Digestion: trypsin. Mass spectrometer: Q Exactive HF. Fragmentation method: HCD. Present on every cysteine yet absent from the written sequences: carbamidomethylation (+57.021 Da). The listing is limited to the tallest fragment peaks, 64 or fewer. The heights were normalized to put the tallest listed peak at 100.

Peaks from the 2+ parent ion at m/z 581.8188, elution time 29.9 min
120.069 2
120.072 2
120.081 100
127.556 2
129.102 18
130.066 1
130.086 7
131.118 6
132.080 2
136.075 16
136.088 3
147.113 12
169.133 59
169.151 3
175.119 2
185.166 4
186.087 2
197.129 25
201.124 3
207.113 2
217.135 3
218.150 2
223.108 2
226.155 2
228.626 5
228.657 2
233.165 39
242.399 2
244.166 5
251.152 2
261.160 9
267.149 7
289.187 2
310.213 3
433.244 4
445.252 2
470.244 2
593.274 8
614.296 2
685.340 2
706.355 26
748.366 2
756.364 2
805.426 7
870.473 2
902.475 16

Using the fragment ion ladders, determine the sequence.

At charge 2+, a precursor m/z of 581.8188 gives a neutral mass of 1161.623 Da.

y series from the C-terminal end, starting value H2O + H+ (19.018):
y1 147.113: +128.095 = K
y2 218.150: +71.037 = A
y3 289.187: +71.037 = A
y5 433.244: +144.057 = tentatively G + S, order unknown
y6 593.274: +160.030 = C(+57.02)
y7 706.355: +113.081 = L/I
y8 805.426: +99.071 = V
y9 902.475: +97.049 = P
Last y ion to MH+: 260.16 = tentatively F + L/I, order unknown

Combined: [gap 260.16]PVLC[gap 144.057]AAK. These steps give only the mass of each gap. Leu and Ile weigh the same, so both are written L.

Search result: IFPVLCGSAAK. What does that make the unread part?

- IF: calculated 260.152, observed 260.16
- GS: calculated 144.053, observed 144.057
Its calculated mass is 1161.622 Da, and the precursor gives 1161.623.

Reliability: firm
Identified fragments: Imm-F 120.081, internal PV-CO 169.133, a2 233.165, y7 706.355, internal PV 197.129, y1-H2O 129.102, y9 902.475, y1 147.113, b2 261.160, y6 593.274, y1-NH3 130.086, y8 805.426, y5 433.244, internal PVL 310.213, y2-NH3 201.124, internal PVLC 470.244, y2 218.150, y3 289.187, internal PVLCGS 614.296